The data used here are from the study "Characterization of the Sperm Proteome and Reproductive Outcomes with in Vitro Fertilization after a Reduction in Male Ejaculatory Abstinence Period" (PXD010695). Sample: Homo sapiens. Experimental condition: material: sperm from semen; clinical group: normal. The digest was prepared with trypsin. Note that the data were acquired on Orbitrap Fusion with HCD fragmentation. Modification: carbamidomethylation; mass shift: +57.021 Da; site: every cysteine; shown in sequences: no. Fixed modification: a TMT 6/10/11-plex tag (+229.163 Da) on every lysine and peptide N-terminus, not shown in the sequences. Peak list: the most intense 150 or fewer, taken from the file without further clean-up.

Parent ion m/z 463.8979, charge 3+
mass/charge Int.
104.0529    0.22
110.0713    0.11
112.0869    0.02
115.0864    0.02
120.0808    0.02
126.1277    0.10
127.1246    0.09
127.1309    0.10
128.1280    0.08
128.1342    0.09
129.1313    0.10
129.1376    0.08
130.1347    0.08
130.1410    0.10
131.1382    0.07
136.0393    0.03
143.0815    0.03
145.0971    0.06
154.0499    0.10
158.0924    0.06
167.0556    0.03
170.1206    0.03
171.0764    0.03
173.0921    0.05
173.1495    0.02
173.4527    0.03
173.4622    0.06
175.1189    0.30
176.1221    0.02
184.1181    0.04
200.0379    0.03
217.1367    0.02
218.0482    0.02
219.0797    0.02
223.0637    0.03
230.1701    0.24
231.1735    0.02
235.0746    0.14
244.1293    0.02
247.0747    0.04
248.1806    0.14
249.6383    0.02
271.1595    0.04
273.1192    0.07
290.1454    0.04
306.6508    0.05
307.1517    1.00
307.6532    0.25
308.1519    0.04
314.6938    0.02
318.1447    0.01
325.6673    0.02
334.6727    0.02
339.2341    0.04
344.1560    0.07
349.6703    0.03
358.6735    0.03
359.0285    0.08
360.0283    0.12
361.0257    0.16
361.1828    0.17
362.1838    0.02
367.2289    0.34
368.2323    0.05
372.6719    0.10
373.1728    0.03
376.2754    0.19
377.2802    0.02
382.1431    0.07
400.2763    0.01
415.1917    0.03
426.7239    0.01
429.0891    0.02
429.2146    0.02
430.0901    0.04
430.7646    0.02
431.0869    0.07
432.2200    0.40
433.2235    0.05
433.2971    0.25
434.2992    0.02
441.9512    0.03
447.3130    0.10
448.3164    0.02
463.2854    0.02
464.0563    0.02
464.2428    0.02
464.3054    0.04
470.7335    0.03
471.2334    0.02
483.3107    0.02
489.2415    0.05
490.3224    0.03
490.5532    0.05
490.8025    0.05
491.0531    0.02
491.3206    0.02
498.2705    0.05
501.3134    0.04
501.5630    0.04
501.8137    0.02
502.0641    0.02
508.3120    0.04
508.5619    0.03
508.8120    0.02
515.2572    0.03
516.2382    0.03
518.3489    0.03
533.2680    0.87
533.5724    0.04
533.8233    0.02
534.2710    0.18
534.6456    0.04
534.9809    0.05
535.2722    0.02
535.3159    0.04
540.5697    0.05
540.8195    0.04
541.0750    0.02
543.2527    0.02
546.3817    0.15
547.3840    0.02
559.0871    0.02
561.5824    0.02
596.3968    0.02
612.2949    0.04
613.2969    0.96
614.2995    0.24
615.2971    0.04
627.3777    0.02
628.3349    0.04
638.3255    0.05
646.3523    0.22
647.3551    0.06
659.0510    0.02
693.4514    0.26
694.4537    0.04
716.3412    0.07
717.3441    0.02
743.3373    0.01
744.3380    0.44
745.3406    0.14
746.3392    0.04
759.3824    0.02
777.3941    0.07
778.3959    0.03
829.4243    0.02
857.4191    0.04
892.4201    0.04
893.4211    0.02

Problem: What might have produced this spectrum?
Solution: HMDMLTAADR 0.99

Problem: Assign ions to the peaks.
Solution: 104.0529: immonium M, 110.0713: immonium H, 112.0869: immonium R-NH3, 115.0864: internal AA-CO, 126.1277: tag reporter, 127.1246: tag reporter, 127.1309: tag reporter, 128.1280: tag reporter, 128.1342: tag reporter, 129.1313: tag reporter, 129.1376: tag reporter, 130.1347: tag reporter, 130.1410: tag reporter, 131.1382: tag reporter, 143.0815: internal AA, 145.0971: internal TA-CO, 158.0924: y1-NH3, 173.0921: internal TA, 175.1189: y1, 176.1221: y1 M+1, 184.1181: b1++, 219.0797: internal MD-CO, 230.1701: whole tag, 231.1735: whole tag M+1, 244.1293: internal TAA, 247.0747: internal MD, 249.6383: b2++, 273.1192: y2-NH3, 290.1454: y2, 307.1517: b3++, 307.6532: b3++ M+1, 308.1519: b3++ M+2, 339.2341: a1, 344.1560: y3-NH3, 361.1828: y3, 362.1838: y3 M+1, 367.2289: b1, 368.2323: b1 M+1, 372.6719: b4++, 373.1728: b4++ M+1, 415.1917: y4-NH3, 429.2146: b5++, 432.2200: y4, 433.2235: y4 M+1, 470.7335: b6-H2O++, 471.2334: b6-H2O++ M+1, 498.2705: b2, 515.2572: b7++, 516.2382: y5-NH3, 533.2680: y5, 534.2710: y5 M+1, 535.2722: y5 M+2, 613.2969: b3, 614.2995: b3 M+1, 615.2971: b3 M+2, 628.3349: y6-H2O, 646.3523: y6, 647.3551: y6 M+1, 716.3412: a4, 717.3441: a4 M+1, 744.3380: b4, 745.3406: b4 M+1, 746.3392: b4 M+2, 759.3824: y7-H2O, 777.3941: y7, 778.3959: y7 M+1, 829.4243: a5, 857.4191: b5, 892.4201: y8, 893.4211: y8 M+1

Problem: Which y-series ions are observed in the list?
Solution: y1, y2, y3, y4, y5, y6, y7 and y8.